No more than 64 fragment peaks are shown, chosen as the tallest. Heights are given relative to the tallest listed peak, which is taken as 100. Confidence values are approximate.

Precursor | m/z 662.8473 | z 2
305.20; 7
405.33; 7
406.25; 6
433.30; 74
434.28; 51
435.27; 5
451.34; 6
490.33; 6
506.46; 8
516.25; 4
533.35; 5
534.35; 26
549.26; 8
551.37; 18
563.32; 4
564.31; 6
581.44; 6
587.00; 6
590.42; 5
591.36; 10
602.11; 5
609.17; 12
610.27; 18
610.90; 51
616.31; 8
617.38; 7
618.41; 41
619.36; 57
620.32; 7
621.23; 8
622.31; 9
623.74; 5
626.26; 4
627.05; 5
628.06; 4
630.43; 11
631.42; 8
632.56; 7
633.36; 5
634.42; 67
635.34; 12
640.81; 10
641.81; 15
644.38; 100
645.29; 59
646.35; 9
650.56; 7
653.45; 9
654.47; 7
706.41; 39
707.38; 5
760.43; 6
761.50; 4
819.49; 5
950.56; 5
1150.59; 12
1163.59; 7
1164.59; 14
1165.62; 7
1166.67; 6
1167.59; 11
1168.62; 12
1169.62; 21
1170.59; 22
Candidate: (tmtpro)-GQTDLMAER [good]
Chemical formula: C48[13C]7H94N14[15N]2O19S | Calculated monoisotopic mass: 1323.6777 Da | Observed mass: 1323.680 Da
Ion assignments:
490.33 → b2
506.46 → y4
563.32 → a3
591.36 → b3
619.36 → y5
620.32 → y5 13C
706.41 → b4
707.38 → b4 13C
819.49 → b5
950.56 → b6
1150.59 → b8

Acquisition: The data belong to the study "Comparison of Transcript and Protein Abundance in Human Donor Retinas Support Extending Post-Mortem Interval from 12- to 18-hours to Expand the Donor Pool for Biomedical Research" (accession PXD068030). The specimen is from Homo sapiens. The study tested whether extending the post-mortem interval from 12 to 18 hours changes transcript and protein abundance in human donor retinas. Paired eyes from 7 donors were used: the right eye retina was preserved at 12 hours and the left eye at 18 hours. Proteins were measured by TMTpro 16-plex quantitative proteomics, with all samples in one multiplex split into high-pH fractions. Sample details: material: retina (macular punch inferior to fovea); mixed in multiplex: post-mortem interval 12 h and 18 h, 7 donors; fraction: high pH fraction 17% acetonitrile. For digestion, trypsin was used. Instrument: Orbitrap Eclipse, CID. Fragment masses are of low resolution, good to about 0.5 m/z.